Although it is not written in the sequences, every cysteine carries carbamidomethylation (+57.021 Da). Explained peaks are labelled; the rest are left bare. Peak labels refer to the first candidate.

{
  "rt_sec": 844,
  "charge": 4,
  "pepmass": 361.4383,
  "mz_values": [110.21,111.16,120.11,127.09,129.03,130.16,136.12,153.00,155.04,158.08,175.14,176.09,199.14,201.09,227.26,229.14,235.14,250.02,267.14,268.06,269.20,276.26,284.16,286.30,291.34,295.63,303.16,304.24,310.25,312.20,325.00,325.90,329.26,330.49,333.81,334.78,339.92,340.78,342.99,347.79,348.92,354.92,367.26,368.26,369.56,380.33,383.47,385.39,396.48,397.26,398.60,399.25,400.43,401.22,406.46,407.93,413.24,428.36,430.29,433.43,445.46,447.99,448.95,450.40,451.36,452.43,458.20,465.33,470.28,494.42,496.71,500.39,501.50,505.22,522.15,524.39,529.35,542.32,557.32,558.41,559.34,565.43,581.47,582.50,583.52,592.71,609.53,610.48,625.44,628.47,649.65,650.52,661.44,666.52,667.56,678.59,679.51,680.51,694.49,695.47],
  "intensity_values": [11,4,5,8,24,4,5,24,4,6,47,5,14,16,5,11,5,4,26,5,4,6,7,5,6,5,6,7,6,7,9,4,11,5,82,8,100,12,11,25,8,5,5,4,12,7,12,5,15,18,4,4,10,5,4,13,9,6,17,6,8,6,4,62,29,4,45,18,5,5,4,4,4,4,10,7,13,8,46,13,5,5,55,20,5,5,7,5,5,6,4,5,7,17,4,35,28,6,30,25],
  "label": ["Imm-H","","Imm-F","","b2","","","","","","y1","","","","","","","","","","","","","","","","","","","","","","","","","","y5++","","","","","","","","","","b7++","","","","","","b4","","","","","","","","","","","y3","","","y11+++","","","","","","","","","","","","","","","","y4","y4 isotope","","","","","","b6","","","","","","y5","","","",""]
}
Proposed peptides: {"AGDRVEHPMFKR": 0.99}
Modified residues: none
Monoisotopic mass: 1441.7249 Da
Neutral mass: 1441.724 Da
Order taken from the database: D3-R4, V5-E6, F10-K11

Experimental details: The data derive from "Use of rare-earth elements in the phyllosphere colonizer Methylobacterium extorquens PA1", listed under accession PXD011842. Source species: Methylorubrum extorquens PA1. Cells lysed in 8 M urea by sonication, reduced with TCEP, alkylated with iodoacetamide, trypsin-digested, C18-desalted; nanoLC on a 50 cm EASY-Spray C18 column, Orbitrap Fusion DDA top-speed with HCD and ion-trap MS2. The sample: strain: PA1; material: bacterial cells. The protease here was trypsin. The peptide ions were fragmented by HCD; the mass spectrometer was Orbitrap Fusion. The fragment scans are low resolution (about ±0.5 m/z).